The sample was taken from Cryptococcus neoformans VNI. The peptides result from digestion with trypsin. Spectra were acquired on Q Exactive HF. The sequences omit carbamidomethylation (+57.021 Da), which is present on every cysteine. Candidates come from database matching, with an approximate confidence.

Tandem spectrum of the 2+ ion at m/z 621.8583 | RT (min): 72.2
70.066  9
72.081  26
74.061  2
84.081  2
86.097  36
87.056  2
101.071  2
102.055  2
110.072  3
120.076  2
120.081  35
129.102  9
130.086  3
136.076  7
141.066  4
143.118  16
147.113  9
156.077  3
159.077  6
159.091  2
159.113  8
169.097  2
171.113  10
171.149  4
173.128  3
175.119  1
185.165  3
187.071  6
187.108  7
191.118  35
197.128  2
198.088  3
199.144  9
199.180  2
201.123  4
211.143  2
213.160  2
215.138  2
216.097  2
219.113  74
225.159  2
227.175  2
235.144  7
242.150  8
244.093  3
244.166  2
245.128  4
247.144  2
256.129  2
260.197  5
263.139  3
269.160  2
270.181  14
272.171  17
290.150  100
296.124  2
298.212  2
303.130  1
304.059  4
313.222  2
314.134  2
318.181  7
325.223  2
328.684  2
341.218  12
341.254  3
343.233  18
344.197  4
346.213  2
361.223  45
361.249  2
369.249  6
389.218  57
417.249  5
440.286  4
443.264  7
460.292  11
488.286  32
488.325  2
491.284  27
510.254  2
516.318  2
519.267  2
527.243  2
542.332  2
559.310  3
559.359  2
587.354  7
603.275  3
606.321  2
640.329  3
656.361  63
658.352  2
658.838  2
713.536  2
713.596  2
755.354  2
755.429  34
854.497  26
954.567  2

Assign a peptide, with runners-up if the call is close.
FAAVVVPSEPVK
Confidence in the match: firm, 99%

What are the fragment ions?
y1 147.113 | y3 343.233 | y5 559.310 | y6 656.361 | y6^2 328.684 | y7 755.429 | y8 854.497 | b2 219.113 | b3 290.150 | b4 389.218 | b5 488.286 | b6 587.354 | y1-18 129.102 | y1-17 130.086 | y3-18 325.223 | a2 191.118 | a4 361.223 | a5 460.292 | a6 559.359 | int AV-28 143.118 | int AV 171.113 | int VV-28 171.149 | int VP 197.128 | int VV 199.144 | int AAV 242.150 | int AVV 270.181 | int PSE-18 296.124 | int VVV 298.212 | int PSE 314.134 | int AAVV 341.218 | int AVVV 369.249 | int PSEPV 510.254 | imm. P 70.066 | imm. V 72.081 | imm. K-17 84.081 | imm. E 102.055 | imm. F 120.081

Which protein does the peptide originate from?
Cupin 2 conserved barrel domain-containing protein (CNAG_03999, J9VLP1), residues 138 to 149.

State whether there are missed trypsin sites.
No, none.